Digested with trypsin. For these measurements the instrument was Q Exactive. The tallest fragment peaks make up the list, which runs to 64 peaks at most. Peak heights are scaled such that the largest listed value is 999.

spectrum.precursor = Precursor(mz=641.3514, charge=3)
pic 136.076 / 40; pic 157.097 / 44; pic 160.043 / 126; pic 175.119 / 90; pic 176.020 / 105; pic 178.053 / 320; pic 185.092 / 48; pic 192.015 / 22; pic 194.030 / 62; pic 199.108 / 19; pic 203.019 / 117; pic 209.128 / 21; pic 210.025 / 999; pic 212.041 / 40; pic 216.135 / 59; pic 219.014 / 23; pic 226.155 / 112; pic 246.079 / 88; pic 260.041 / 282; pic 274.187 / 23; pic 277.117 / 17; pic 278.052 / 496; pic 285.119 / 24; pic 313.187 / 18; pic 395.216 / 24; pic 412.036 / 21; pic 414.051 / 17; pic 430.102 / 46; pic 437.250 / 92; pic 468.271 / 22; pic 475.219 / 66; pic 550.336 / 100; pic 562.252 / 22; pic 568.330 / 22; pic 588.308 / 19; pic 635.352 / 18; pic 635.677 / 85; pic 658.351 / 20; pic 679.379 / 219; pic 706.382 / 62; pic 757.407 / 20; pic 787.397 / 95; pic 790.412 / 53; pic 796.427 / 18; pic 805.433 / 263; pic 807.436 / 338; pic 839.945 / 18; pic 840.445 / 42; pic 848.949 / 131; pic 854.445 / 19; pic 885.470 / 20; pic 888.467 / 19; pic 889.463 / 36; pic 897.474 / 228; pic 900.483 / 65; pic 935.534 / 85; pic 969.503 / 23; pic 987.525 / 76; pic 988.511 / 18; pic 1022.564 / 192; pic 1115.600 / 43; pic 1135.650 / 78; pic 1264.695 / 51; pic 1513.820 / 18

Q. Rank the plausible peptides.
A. KPSPTFELSKQELYVR [very high, 99%]

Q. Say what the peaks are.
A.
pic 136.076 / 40 [Imm-Y]; pic 157.097 / 44 [b(3)²⁺]; pic 160.043 / 126 [unknown]; pic 175.119 / 90 [y(1)]; pic 176.020 / 105 [unknown]; pic 178.053 / 320 [unknown]; pic 185.092 / 48 [int PS]; pic 192.015 / 22 [unknown]; pic 194.030 / 62 [unknown]; pic 199.108 / 19 [int PT]; pic 203.019 / 117 [unknown]; pic 209.128 / 21 [b(2)-NH3]; pic 210.025 / 999 [unknown]; pic 212.041 / 40 [unknown]; pic 216.135 / 59 [int SK]; pic 219.014 / 23 [unknown]; pic 226.155 / 112 [b(2)]; pic 246.079 / 88 [unknown]; pic 260.041 / 282 [unknown]; pic 274.187 / 23 [y(2)]; pic 277.117 / 17 [int FE]; pic 278.052 / 496 [unknown]; pic 285.119 / 24 [unknown]; pic 313.187 / 18 [b(3)]; pic 395.216 / 24 [y(6)-H2O²⁺]; pic 412.036 / 21 [unknown]; pic 414.051 / 17 [unknown]; pic 430.102 / 46 [unknown]; pic 437.250 / 92 [y(3)]; pic 468.271 / 22 [y(7)²⁺]; pic 475.219 / 66 [int PTFE]; pic 550.336 / 100 [y(4)]; pic 562.252 / 22 [unknown]; pic 568.330 / 22 [y(9)²⁺]; pic 588.308 / 19 [unknown]; pic 635.352 / 18 [prec-H2O³⁺]; pic 635.677 / 85 [prec-NH3³⁺]; pic 658.351 / 20 [b(6)]; pic 679.379 / 219 [y(5)]; pic 706.382 / 62 [y(11)²⁺]; pic 757.407 / 20 [unknown]; pic 787.397 / 95 [b(7)]; pic 790.412 / 53 [y(6)-NH3]; pic 796.427 / 18 [y(13)-H2O²⁺]; pic 805.433 / 263 [y(13)²⁺]; pic 807.436 / 338 [y(6)]; pic 839.945 / 18 [y(14)-H2O²⁺]; pic 840.445 / 42 [y(14)-NH3²⁺]; pic 848.949 / 131 [y(14)²⁺]; pic 854.445 / 19 [unknown]; pic 885.470 / 20 [unknown]; pic 888.467 / 19 [y(15)-H2O²⁺]; pic 889.463 / 36 [unknown]; pic 897.474 / 228 [y(15)²⁺]; pic 900.483 / 65 [b(8)]; pic 935.534 / 85 [y(7)]; pic 969.503 / 23 [b(9)-H2O]; pic 987.525 / 76 [b(9)]; pic 988.511 / 18 [unknown]; pic 1022.564 / 192 [y(8)]; pic 1115.600 / 43 [b(10)]; pic 1135.650 / 78 [y(9)]; pic 1264.695 / 51 [y(10)]; pic 1513.820 / 18 [unknown]